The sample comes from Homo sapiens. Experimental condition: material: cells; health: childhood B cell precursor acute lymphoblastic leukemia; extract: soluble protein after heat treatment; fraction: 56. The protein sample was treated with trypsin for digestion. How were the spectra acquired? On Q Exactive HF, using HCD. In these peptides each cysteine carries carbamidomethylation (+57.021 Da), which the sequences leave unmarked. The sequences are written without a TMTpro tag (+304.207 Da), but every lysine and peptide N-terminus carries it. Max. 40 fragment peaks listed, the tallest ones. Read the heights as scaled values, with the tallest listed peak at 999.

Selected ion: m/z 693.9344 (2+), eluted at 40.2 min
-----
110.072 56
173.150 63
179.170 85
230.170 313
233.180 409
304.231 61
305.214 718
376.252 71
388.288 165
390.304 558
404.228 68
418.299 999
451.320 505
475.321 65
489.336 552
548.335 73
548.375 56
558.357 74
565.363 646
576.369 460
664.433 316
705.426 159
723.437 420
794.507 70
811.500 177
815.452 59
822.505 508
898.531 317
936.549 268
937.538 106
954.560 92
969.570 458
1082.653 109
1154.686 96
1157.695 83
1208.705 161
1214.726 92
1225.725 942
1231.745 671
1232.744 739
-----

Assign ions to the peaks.
451.320 y1 +K, 565.363 y2 +N, 664.433 y3 +V, 811.500 y4 +F, 898.531 y5 +S, 969.570 y6 +A, 418.299 b1 +I, 489.336 b2 +A, 576.369 b3 +S, 723.437 b4 +F, 822.505 b5 +V, 936.549 b6 +N, 548.335 y2-NH3, 558.357 b3-H2O, 705.426 b4-H2O, 390.304 a1, 548.375 a3, 794.507 a5, 305.214 whole tag

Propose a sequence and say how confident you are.
IASFVNK (confidence 99%)

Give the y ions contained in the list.
y1, y2, y3, y4, y5 and y6.

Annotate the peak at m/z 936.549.
The annotation at m/z 936.549 is b6, which stands for the first 6 residues (IASFVN), charge 1+.

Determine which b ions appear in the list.
b1, b2, b3, b4, b5 and b6.